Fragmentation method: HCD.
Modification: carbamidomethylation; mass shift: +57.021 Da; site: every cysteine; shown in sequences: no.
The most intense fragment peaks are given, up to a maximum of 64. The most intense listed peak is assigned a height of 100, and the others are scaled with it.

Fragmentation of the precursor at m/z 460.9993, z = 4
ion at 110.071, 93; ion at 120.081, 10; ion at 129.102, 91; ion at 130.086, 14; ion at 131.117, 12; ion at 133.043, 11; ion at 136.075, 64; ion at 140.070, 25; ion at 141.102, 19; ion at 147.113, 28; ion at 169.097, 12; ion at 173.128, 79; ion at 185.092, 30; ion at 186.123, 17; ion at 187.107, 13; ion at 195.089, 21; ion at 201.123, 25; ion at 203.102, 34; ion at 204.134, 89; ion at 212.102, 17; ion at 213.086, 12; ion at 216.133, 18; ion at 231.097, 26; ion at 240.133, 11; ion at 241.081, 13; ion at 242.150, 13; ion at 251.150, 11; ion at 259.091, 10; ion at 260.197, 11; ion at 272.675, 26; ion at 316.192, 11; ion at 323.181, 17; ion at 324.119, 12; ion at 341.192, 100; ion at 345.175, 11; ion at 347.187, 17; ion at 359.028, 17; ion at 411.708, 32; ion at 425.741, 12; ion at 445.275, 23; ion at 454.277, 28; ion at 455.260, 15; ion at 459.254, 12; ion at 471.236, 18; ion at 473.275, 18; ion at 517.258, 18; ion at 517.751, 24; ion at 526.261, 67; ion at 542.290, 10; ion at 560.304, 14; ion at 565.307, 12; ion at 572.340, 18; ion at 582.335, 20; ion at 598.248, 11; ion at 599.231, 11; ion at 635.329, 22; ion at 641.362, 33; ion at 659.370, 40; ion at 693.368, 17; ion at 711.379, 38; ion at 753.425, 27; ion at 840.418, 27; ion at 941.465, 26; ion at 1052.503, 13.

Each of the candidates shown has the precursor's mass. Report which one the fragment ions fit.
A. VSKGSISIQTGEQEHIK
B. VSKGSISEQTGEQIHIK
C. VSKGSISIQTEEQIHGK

C, that is, VSKGSISIQTEEQIHGK.

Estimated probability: 99%
What each peak is: 110.071 -> immonium H, 129.102 -> y1-H2O, 130.086 -> y1-NH3, 147.113 -> y1, 169.097 -> b2-H2O, 173.128 -> internal-SI-CO, 186.123 -> y2-H2O, 187.107 -> b2, 195.089 -> internal-HG, 201.123 -> internal-SI, 203.102 -> internal-TE-CO, 204.134 -> y2, 213.086 -> internal-TE-H2O, 216.133 -> internal-SK, 231.097 -> internal-TE, 241.081 -> internal-EE-H2O, 242.150 -> internal-IQ, 251.150 -> internal-IH, 259.091 -> internal-EE, 323.181 -> y3-H2O, 341.192 -> y3, 345.175 -> internal-GSIS, 347.187 -> y6-H2O(2+), 411.708 -> y7-H2O(2+), 454.277 -> y4, 459.254 -> b5, 471.236 -> y8(2+), 526.261 -> y9-H2O(2+), 565.307 -> y5-NH3, 572.340 -> b6, 582.335 -> y5, 635.329 -> y11(2+), 641.362 -> b7-H2O, 659.370 -> b7, 693.368 -> y6-H2O, 711.379 -> y6, 840.418 -> y7, 941.465 -> y8, 1052.503 -> y9-NH3